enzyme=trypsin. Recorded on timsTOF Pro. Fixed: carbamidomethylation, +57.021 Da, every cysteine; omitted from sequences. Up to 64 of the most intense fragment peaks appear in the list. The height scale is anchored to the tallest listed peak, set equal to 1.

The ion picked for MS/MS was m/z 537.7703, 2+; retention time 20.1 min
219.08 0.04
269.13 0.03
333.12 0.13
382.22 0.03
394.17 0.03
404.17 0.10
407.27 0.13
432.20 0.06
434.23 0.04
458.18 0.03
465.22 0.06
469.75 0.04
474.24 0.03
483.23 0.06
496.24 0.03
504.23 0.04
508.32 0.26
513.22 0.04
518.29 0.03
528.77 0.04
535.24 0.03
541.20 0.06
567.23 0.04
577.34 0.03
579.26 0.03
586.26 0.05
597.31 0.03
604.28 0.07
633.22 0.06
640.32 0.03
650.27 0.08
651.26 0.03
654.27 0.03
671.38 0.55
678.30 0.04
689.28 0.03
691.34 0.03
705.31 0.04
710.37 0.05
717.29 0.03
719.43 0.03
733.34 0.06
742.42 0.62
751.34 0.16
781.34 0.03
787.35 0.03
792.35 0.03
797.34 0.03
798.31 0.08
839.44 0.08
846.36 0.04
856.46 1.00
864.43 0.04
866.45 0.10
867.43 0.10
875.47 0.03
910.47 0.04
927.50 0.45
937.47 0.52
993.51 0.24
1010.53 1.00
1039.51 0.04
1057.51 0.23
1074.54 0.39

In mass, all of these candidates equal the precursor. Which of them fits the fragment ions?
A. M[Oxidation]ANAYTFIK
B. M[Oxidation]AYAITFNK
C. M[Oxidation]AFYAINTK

It is A, M[Oxidation]ANAYTFIK.

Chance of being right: 0.99
Annotated peaks:
219.08 b2+
269.13 b3-CH4SO+
333.12 b3+
407.27 y3+
483.23 internal AYTF
508.32 y4+
528.77 p-H2O++
567.23 b5+
604.28 b6-CH4SO+
671.38 y5+
742.42 y6+
751.34 b7-CH4SO+
797.34 b7-H2O+
798.31 b7-NH3+
839.44 y7-NH3+
856.46 y7+
864.43 b8-CH4SO+
910.47 y8-NH3+
927.50 y8+
1074.54 p+